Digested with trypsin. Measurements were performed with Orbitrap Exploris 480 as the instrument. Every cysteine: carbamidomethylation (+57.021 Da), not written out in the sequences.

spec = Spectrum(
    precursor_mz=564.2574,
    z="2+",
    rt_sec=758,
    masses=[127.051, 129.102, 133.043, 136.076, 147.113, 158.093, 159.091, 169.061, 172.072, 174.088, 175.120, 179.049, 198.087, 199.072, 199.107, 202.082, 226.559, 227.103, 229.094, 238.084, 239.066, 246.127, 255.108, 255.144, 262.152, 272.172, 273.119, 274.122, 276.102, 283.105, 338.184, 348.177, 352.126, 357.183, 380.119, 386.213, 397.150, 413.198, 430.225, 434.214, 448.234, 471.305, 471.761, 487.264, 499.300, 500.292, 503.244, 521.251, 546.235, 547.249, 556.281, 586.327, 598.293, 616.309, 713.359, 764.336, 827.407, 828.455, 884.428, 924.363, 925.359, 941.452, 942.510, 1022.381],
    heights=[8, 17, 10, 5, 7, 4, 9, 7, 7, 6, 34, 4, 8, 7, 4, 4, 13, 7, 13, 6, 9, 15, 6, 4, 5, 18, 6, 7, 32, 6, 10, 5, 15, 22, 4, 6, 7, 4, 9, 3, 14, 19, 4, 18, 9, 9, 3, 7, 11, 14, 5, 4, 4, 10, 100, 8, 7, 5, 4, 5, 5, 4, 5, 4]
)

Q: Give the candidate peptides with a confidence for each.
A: EGGGNPETNPR
Match probability: 99%

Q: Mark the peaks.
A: y1 175.12, y2 272.17, y3 386.21, y4 487.26, y5 616.31, y6 713.36, y6^2+ 357.18, y7 827.41, y8 884.43, y9 941.45, y1-NH3 158.09, y2-NH3 255.14, y5-H2O 598.29, y6-H2O^2+ 348.18, b2-H2O 169.06, b4-H2O 283.11, b5-H2O 397.15, int(GGG) 172.07, int(GGN) 229.09

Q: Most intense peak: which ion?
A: Assignment for m/z 713.359: y6, i.e. the last 6 residues (PETNPR), charge 1+.

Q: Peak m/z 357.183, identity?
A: m/z: 357.183 | Ion: y6^2+ | Description: the last 6 residues (PETNPR), charge 2+

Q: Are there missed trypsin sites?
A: No site was missed.

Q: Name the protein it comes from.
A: Probable transcriptional regulatory protein CBS1_04450 (CBS1_04450, A0ABX5QRP6), residues 38 to 48.